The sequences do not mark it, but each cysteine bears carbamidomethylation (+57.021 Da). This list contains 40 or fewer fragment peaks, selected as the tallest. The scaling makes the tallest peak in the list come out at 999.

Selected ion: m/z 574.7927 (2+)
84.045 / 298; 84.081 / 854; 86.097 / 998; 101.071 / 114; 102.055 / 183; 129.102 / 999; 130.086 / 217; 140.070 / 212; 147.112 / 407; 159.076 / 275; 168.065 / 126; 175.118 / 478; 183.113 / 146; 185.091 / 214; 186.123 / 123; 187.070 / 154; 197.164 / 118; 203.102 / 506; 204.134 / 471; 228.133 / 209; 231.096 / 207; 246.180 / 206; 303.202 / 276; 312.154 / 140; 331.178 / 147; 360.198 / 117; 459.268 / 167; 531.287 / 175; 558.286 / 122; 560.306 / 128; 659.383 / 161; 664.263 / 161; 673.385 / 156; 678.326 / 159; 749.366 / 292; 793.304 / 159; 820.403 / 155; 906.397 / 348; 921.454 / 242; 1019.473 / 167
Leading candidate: LNTAASTEDVK
Assignment confidence: confident
Other possibilities: -
PTMs: none
Chemical formula: C47H81N13O20
Calculated mass: 1147.5721 Da
Precursor mass error: -1.1 ppm
Share of listed intensity explained: 51%
Cleavages seen: 7 of 10
Protein: Zinc finger protein 746 (Zfp746, A0A0N4SWG2)
Residues: 272-282
Peak annotations: y1-H2O 129.102, L/I immonium 86.097, K-NH3 immonium 84.081, y1 147.112, E-H2O immonium 84.045, y7 749.366, y9 921.454, y1-NH3 130.086, b2 228.133, y2 246.180, E immonium 102.055, y6 678.326, y8 820.403, b3-NH3 312.154, b6 558.286

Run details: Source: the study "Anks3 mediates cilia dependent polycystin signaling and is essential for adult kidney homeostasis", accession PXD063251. The specimen is from Mus musculus. Digestion was done with trypsin. MS used: Q Exactive Plus.